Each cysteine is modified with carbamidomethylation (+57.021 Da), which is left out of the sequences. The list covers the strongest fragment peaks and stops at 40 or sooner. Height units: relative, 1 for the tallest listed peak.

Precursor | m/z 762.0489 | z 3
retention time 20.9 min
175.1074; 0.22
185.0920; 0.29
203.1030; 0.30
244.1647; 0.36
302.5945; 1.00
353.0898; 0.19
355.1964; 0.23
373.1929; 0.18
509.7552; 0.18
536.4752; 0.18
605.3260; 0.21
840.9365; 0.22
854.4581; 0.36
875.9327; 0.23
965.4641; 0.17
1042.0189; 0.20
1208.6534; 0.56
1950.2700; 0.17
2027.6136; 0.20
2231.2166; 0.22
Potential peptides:
#1 TTTTEANGTAQPEKPSESPLPK (60%)
Observed mass: 2283.125 Da
Assignments:
175.1074: a2
185.0920: b2-H2O
203.1030: b2
244.1647: y2
355.1964: internal PEK
854.4581: y8
1208.6534: y11

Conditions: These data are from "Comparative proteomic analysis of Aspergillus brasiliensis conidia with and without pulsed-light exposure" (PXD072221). The sample comes from Aspergillus brasiliensis CBS 101740. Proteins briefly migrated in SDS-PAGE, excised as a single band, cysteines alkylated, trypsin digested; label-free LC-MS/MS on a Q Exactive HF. Recorded for this sample: strain: CBS 101740; material: conidia; treatment: untreated control; dose: 0 J/cm2. The enzyme used for digestion was trypsin. The instrument in this experiment was Q Exactive HF.